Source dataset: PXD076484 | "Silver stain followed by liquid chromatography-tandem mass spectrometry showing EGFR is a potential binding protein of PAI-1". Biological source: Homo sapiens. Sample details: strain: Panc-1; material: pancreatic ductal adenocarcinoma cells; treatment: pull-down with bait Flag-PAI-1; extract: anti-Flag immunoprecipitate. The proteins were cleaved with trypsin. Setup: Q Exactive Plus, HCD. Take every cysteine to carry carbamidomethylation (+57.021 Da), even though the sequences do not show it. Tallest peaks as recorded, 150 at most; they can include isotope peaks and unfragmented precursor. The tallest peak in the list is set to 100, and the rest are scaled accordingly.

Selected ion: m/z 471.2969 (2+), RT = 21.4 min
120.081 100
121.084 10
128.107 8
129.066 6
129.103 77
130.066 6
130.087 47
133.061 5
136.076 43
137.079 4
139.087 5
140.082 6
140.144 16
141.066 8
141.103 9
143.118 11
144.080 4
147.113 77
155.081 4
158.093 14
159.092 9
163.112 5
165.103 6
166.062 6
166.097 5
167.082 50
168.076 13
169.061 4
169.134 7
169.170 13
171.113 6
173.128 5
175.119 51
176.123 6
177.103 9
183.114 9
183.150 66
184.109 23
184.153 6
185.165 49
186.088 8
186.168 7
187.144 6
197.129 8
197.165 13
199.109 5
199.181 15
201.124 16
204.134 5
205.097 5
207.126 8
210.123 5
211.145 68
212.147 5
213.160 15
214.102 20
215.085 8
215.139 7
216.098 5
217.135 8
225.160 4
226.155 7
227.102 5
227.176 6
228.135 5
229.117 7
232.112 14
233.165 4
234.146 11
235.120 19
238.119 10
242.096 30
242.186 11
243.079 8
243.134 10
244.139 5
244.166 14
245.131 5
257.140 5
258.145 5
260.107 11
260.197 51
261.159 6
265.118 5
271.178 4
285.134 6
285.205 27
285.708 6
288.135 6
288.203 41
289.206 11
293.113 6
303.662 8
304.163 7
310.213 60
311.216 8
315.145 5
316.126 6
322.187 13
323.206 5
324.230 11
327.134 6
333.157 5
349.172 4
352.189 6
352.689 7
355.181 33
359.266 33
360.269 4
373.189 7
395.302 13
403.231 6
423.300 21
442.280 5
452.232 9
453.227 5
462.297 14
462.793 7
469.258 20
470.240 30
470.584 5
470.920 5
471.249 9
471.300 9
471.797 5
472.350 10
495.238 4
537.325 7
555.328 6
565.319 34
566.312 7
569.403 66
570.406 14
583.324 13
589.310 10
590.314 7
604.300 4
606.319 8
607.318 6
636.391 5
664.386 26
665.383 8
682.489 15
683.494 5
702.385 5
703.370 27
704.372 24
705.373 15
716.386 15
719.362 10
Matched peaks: 147.113 -> y1 +K; 260.197 -> y2 +L; 359.266 -> y3 +V; 569.403 -> y5 +PI; 285.205 -> y5^2; 682.489 -> y6 +L; 260.107 -> b2 +QM; 373.189 -> b3 +L; 583.324 -> b5 +PI; 129.103 -> y1-18; 130.087 -> y1-17; 242.186 -> y2-18; 242.096 -> b2-18; 243.079 -> b2-17; 355.181 -> b3-18; 452.232 -> b4-18; 565.319 -> b5-18; 664.386 -> b6-18; 232.112 -> a2; 462.297 -> precursor-18^2; 471.300 -> precursor^2; 310.213 -> int. PIV; 324.230 -> int. LPI; 423.300 -> int. LPIV; 285.708 -> y5^2 13C; 311.216 -> int. PIV 13C; 360.269 -> y3 13C; 471.797 -> precursor^2 13C; 570.406 -> y5 13C; 665.383 -> b6-18 13C; 683.494 -> y6 13C
Best match: QMLPIVLK 99%
Molecular formula: C44H80N10O10S | Theoretical neutral mass: 940.5780 Da | Precursor mass error: +1.4 ppm | Backbone bonds with an ion: 5 of 7 | Protein match: Serine/threonine-protein phosphatase 2A 65 kDa regulatory subunit A beta isoform (PPP2R1B, P30154) | Position in protein: 532-539 | Taxon: Homo sapiens | Residues the ladder does not order: Q1-M2, P4-I5